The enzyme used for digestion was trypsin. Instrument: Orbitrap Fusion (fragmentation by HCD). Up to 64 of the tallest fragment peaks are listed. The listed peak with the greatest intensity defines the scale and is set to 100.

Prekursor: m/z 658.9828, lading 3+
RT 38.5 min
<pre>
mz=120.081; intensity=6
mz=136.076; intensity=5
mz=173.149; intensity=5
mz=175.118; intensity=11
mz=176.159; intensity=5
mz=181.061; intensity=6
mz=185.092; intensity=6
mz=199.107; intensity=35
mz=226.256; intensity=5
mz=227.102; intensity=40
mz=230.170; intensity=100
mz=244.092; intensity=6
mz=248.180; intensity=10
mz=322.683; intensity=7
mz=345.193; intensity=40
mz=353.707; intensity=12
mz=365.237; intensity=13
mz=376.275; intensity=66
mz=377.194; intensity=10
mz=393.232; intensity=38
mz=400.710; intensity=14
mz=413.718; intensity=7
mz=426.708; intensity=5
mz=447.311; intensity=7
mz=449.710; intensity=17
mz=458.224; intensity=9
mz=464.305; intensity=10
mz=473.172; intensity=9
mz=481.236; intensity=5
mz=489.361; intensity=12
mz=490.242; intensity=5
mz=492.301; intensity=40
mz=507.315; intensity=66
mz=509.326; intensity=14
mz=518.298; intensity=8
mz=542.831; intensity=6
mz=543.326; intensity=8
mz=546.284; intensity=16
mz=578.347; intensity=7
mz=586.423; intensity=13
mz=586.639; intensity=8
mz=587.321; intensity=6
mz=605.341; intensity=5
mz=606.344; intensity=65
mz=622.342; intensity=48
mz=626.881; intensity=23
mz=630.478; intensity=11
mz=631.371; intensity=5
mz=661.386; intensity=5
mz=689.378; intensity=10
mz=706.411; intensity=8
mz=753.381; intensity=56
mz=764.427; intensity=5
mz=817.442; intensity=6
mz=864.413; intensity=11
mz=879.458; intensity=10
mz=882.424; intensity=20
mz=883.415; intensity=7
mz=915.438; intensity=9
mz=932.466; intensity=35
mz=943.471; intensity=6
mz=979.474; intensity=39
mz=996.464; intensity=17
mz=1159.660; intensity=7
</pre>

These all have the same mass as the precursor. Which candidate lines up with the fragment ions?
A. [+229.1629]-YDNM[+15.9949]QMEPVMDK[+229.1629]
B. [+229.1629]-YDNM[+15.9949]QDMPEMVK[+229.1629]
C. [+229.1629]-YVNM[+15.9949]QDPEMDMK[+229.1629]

It's C: [+229.1629]-YVNM[+15.9949]QDPEMDMK[+229.1629]. Tally of matched b and y ions: 3 for A, 2 for B and 12 for C.

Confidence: 0.99
Explained peaks: 136.076 Y immonium | 199.107 internal PE-CO | 227.102 internal PE | 230.170 cleaved tag | 244.092 internal QD | 365.237 a1+ | 376.275 y1+ | 377.194 y4++ | 393.232 b1+ | 464.305 a2+ | 473.172 internal DPEM | 481.236 y6-H2O++ | 490.242 y6++ | 492.301 b2+ | 507.315 y2+ | 578.347 a3+ | 606.344 b3+ | 622.342 y3+ | 689.378 b4-CH4SO+ | 753.381 b4+ | 817.442 b5-CH4SO+ | 864.413 b5-NH3+ | 882.424 y5+ | 932.466 b6-CH4SO+ | 979.474 y6+ | 996.464 b6+